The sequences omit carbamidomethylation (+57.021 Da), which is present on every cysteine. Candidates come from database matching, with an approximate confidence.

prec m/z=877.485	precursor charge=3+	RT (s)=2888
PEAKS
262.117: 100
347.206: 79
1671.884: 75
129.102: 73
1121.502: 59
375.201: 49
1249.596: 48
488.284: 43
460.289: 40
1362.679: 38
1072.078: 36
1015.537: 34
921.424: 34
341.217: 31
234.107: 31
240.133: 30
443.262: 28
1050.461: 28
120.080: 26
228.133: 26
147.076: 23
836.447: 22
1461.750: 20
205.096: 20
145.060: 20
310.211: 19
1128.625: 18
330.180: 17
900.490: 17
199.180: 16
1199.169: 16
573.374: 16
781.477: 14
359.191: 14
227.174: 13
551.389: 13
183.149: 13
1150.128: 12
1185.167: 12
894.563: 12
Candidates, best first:
1. FGGLLLTEKPIVLKAESRDETVSGA [99%]
Mods: none
Formula: C117H196N30O38
Theoretical neutral mass: 2629.4327 Da
Bond coverage: 15 of 24
Taxon: Homo sapiens
Neutral mass: 2629.433 Da
Order not shown by the fragments: F1-G2, T7-E8, P10-I11, S17-V22, G24-A25
Peak labels: y_2 +GA = 147.076; y_3 +S = 234.107; y_9 = 921.424; y_10 +E = 1050.461; y_11 +A = 1121.502; y_12 +K = 1249.596; y_13 +L = 1362.679; y_14 +V = 1461.750; y_16 +PI = 1671.884; y_16^2 = 836.447; y_17^2 +K = 900.490; y_19^2 +TE = 1015.537; y_20^2 +L = 1072.078; y_21^2 +L = 1128.625; y_22^2 +L = 1185.167; b_2 +FG = 205.096; b_3 +G = 262.117; b_4 +L = 375.201; b_5 +L = 488.284; b_22^2 = 1199.169; a_4 = 347.206; a_5 = 460.289; int. SG = 145.060; int. LL-CO = 199.180; int. LL = 227.174; int. GGL = 228.133; int. PIV = 310.211; int. GGLL = 341.217; int. TEK = 359.191; int. PIVLK = 551.389; F immonium = 120.080

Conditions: Sample source (organism): Homo sapiens. Recorded for this sample: clinical group: histologically normal; time: fetal; material: liver; extract: basic reversed-phase peptide fractionation; method: basic reversed-phase fractionation, LTQ Orbitrap Elite; fraction: 02. Precursor fragmentation: HCD.